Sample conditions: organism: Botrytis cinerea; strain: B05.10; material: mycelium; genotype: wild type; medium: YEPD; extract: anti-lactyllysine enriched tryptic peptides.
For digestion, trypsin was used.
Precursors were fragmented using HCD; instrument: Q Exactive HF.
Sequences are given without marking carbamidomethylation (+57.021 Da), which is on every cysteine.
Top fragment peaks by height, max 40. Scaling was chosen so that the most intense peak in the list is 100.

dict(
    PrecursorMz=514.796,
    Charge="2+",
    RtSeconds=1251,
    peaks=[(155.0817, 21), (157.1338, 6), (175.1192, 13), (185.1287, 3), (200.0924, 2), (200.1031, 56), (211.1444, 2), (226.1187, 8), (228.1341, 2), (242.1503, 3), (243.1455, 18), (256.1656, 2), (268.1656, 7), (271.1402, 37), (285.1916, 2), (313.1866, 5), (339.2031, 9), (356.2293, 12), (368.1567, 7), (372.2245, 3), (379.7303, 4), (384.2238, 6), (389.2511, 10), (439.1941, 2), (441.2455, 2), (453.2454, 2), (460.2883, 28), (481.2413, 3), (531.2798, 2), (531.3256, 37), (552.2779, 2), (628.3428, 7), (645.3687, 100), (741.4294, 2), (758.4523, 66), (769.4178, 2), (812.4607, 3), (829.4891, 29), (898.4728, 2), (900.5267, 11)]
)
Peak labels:
m/z 175.1192: y1
m/z 389.2511: y2
m/z 460.2883: y3
m/z 531.3256: y4
m/z 645.3687: y5
m/z 758.4523: y6
m/z 379.7303: y6++
m/z 829.4891: y7
m/z 900.5267: y8
m/z 200.1031: b3
m/z 271.1402: b4
m/z 384.2238: b5
m/z 372.2245: y2-NH3
m/z 628.3428: y5-NH3
m/z 741.4294: y6-NH3
m/z 812.4607: y7-NH3
m/z 481.2413: b6-NH3
m/z 552.2779: b7-NH3
m/z 243.1455: a4
m/z 356.2293: a5
m/z 157.1338: int AL-CO
m/z 185.1287: int AL
m/z 228.1341: int LN
m/z 256.1656: int AAL
Candidates:
- GAAALNAAK[hydroxyisobutyryl]R (confidence 0.90)
Modified residues: hydroxyisobutyrylation on K9; Chemical formula: C43H77N15O14; Share of listed intensity explained: 85%; Bond coverage: 8 of 9; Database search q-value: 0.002; Precursor neutral mass: 1027.577 Da; Order taken from the database: G1-A2